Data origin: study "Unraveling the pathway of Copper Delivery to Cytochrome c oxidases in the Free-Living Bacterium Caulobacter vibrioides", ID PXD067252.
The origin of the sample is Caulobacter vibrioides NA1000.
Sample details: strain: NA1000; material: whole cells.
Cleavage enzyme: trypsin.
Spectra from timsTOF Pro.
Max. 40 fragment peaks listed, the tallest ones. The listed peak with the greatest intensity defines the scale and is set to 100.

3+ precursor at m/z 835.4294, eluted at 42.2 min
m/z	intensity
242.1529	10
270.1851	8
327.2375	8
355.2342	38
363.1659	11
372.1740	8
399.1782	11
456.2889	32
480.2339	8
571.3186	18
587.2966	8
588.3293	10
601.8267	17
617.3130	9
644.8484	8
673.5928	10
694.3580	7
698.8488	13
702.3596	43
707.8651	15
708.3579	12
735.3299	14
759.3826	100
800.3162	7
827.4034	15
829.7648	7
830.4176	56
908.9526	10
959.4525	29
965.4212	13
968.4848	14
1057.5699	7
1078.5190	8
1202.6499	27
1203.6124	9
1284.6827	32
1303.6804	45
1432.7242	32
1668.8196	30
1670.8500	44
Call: AVALLTDKGADFTEIEAGMDPALR (fairly high)
Mods: none; Molecular formula: C109H178N28O37S; Monoisotopic mass: 2503.2628 Da; Bond coverage: 11 of 23; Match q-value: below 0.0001; Species: Caulobacter vibrioides
Peak identities: 242.1529 b3; 327.2375 a4; 355.2342 b4; 372.1740 internal EIE; 456.2889 y4; 480.2339 y9^2; 571.3186 y5; 601.8267 b12^2; 702.3596 y6; 707.8651 b14-18^2; 708.3579 b14-17^2; 759.3826 y7; 829.7648 precursor-17^3; 830.4176 y8; 959.4525 y9; 1202.6499 b12; 1303.6804 b13; 1432.7242 b14